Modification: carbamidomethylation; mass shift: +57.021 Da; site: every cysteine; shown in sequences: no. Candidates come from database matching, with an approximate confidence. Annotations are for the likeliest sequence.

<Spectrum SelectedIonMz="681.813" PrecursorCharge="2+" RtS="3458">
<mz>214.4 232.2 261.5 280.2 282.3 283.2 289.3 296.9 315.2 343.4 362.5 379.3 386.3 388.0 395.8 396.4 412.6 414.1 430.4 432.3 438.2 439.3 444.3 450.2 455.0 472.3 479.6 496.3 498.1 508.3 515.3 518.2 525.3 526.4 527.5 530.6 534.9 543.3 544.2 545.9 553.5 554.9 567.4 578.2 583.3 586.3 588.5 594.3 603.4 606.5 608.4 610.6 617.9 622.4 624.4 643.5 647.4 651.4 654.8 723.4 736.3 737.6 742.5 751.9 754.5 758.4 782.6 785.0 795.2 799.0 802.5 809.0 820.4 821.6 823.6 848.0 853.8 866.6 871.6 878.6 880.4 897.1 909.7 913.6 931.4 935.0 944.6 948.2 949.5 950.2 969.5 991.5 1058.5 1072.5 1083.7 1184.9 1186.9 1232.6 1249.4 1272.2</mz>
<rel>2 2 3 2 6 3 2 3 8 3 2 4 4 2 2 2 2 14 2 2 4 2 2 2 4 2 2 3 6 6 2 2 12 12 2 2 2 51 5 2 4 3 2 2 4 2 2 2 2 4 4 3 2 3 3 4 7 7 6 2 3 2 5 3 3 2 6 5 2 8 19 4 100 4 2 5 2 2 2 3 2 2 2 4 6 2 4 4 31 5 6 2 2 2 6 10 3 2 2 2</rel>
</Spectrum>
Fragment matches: y8 at 820.4 | b5 at 543.3 | y9 at 949.5 | y8-H2O at 802.5 | b4 at 414.1 | b5-H2O at 525.3 | b3 at 315.2 | y9-H2O at 931.4 | b11 at 1083.7 | b5+i at 544.2 | b9 at 913.6 | a4 at 386.3 | y8+i at 821.6 | y6 at 608.4 | b6-H2O at 622.4 | y4-H2O at 432.3 | y4 at 450.2 | y2 at 280.2
Likeliest peptide: SLNVEPDGTGLTC (very high)
Modifications: only the fixed ones
Share of listed intensity explained: 51%
Bonds covered: 6 of 12
From protein: Peroxiredoxin-5 (PRDX5, A0A8D0VPF4)
Position in protein: 148-160
Observed mass: 1361.611 Da

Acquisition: Source organism: Sus scrofa domesticus. Sample details: strain: Pietrain; material: epididymal spermatozoa; health: mature fertile; fraction: gel band 17; extract: SDS extraction, SDS-PAGE in-gel tryptic digest. The protein sample was treated with trypsin for digestion. Instrument: LTQ Orbitrap Velos, CID. Fragment tolerance: 0.5 m/z.